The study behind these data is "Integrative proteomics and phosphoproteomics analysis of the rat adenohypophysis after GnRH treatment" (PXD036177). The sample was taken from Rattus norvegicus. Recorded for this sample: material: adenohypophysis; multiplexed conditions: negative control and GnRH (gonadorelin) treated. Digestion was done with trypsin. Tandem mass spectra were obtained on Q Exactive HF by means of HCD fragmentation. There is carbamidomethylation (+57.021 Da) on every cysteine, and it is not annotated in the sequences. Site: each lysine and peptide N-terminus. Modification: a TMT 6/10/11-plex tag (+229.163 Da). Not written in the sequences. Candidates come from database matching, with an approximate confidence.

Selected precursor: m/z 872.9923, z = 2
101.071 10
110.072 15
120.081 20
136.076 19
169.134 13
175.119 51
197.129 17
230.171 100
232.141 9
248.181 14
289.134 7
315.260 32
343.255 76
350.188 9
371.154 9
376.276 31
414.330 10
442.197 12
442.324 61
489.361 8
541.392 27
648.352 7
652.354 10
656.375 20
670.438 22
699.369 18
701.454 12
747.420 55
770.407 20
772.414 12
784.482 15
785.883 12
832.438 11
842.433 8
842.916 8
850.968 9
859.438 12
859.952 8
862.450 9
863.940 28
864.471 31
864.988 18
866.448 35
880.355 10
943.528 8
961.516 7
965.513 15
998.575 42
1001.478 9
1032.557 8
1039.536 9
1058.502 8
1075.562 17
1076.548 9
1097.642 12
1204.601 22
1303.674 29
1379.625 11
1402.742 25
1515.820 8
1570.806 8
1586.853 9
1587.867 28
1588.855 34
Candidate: LVVENVDVLTQMR (prob. 0.90)
Modified residues: only the fixed ones; Theoretical neutral mass: 1743.9756 Da; Precursor error: -3.2 ppm; Share of listed intensity explained: 51%; Backbone bonds with an ion: 9 of 12; Species: Rattus norvegicus; Order not fixed by the main ion series: L9-M12
Peak annotations: 230.17 -> cleaved tag; 343.26 -> b1; 442.32 -> b2; 747.42 -> y6; 175.12 -> y1; 998.58 -> b7; 315.26 -> a1; 1303.67 -> y11; 541.39 -> b3; 1402.74 -> y12; 1204.60 -> y10; 670.44 -> b4; 1075.56 -> y9; 784.48 -> b5; 1097.64 -> b8; 101.07 -> Q immonium; 414.33 -> a2; 862.45 -> y7; 289.13 -> y2-NH3; 961.52 -> y8; 648.35 -> y5